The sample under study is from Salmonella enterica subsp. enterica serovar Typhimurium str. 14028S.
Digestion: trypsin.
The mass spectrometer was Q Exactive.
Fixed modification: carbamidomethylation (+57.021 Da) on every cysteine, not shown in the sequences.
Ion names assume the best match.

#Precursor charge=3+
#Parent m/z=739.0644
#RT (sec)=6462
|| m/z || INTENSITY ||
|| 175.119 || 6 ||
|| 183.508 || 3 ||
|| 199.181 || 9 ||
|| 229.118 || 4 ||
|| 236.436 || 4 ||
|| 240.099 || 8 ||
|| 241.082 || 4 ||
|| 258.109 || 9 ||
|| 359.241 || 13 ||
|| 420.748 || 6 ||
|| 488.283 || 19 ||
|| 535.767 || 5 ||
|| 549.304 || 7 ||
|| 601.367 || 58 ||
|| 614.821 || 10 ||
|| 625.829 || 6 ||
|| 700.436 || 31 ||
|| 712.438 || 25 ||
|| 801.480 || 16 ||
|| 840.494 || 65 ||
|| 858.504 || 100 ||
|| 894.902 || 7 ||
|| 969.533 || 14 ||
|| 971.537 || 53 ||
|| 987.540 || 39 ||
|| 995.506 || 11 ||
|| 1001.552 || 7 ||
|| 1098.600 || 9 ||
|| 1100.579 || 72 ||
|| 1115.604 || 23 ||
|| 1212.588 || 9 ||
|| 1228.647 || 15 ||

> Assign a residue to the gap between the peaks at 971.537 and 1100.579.
A gap of 129.042 fits glutamate (E), residue mass 129.043.

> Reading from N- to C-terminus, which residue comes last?
Arginine, R.

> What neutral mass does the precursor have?
Applying (m/z − 1.00728) × 3 yields 2214.171 Da.

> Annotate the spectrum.
175.119  y1
199.181  a2
229.118  int(LD)
240.099  int(EQ-H2O)
258.109  int(EQ)
359.241  y3
420.748  b7++
488.283  y4
549.304  y10-H2O++
601.367  y5
614.821  b10++
700.436  y6
712.438  b6
801.480  y7
840.494  b7
858.504  y8
969.533  y9-H2O
971.537  b8
987.540  y9
1100.579  b9
1115.604  y10
1228.647  b10

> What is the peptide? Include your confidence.
LLTRLDQMEQEGTVLEALR [99%]

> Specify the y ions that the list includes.
y1, y3, y4, y5, y6, y7, y8, y9 and y10.

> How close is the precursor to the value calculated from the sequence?
m/z (calc) = 739.0632; error = +1.6 ppm.